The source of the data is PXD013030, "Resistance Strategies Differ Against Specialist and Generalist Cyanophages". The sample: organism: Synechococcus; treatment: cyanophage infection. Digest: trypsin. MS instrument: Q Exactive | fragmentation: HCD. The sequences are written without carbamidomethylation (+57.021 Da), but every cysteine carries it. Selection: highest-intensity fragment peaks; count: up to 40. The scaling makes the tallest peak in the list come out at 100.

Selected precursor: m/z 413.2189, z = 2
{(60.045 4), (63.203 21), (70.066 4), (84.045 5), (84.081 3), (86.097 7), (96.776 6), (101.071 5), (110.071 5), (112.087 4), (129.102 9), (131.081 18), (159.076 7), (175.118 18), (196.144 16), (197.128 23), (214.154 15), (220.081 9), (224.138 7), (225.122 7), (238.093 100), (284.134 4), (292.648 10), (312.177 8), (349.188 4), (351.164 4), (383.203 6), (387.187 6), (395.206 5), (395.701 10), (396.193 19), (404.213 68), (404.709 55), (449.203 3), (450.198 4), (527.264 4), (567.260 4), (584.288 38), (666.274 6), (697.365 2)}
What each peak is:
- 175.118: y1 +R
- 312.177: y2 +H
- 527.264: y4 +NT
- 584.288: y5 +G
- 292.648: y5(2+)
- 697.365: y6 +L
- 349.188: y6(2+)
- 567.260: y5-17
- 284.134: y5-17(2+)
- 224.138: b2-18
- 225.122: b2-17
- 395.206: b4-18
- 101.071: a1
- 214.154: a2
- 404.213: parent-18(2+)
- 404.709: parent-17(2+)
- 84.045: imm Q-17
- 86.097: imm L/I
- 110.071: imm H
- 112.087: imm R-17
Top hit: QLGNTHR - very strong
Molecular formula: C33H56N14O11 | Calculated mass: 824.4253 Da | Error: -2.5 ppm | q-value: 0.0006 | Measured neutral mass: 824.423 Da | Order not fixed by the main ion series: N4-T5